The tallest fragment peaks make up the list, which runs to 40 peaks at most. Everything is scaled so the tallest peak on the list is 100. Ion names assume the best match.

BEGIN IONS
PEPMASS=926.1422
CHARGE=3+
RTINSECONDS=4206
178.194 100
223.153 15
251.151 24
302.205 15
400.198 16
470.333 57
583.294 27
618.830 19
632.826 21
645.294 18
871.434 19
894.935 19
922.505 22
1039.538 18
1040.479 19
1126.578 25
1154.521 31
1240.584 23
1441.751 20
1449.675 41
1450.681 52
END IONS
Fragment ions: y4 = 470.333; y8 = 922.505; y12 = 1441.751; b11^2 = 583.294; b12^2 +V = 632.826; b16^2 = 871.434
Peptide call: KTVAYHEAGHAVAGWYLEHADPLLK
Chance of being right: 0.90
Monoisotopic mass: 2775.4133 Da
Precursor error: -3.1 ppm
Backbone bonds with an ion: 6 of 24
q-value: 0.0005
Observed mass: 2775.405 Da
Order taken from the database: K1-A11, G14-Y16, E18-D21, P22-K25

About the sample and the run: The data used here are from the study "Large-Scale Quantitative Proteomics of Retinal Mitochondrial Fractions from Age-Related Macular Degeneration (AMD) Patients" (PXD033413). The sample is from Homo sapiens. Recorded for this sample: material: retinal pigment epithelium, organelle-enriched fraction; clinical group: early AMD (Minnesota Grading System stage 2). For digestion, trypsin was used. The instrument was Orbitrap Fusion Lumos.